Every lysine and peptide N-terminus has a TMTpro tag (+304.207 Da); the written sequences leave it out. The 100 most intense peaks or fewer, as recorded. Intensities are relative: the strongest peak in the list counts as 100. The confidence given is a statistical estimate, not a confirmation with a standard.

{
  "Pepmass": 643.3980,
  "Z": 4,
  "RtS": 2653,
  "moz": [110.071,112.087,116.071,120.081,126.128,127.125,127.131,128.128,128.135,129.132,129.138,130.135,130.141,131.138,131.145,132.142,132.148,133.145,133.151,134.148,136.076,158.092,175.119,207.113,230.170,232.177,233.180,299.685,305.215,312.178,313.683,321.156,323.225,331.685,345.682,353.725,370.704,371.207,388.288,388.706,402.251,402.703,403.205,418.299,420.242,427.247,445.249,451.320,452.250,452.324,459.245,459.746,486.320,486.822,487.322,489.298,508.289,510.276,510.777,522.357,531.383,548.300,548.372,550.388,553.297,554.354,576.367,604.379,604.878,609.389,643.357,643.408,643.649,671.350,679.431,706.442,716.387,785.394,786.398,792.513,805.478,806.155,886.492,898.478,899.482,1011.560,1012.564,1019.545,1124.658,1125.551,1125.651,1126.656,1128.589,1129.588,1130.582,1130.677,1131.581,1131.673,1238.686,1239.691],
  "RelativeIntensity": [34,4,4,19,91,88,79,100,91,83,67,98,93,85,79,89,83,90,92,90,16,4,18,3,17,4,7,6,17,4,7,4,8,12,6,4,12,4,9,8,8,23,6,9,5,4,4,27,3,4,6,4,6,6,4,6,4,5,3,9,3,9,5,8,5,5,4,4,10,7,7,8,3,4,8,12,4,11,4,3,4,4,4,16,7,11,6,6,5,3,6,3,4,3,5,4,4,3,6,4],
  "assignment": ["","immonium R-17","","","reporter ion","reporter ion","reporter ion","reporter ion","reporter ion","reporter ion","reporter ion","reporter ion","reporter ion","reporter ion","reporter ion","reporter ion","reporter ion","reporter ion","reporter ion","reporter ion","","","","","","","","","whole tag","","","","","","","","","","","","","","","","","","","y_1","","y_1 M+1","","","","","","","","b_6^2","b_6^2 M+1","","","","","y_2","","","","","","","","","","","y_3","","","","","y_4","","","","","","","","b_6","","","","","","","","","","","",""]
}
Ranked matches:
1. SIRNEDKILTIEVK (0.90)
Chemical formula: C96[13C]21H203N23[15N]6O33
Mass error: +0.2 ppm
Backbone bonds with an ion: 5 of 13
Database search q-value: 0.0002
Observed mass: 2569.563 Da

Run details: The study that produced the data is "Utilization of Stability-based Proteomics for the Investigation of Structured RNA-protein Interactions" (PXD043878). Derived from Homo sapiens. The sample: strain: LNCaP; material: nuclear lysate. The digestion used trypsin. Instrument: Orbitrap Exploris 480, HCD.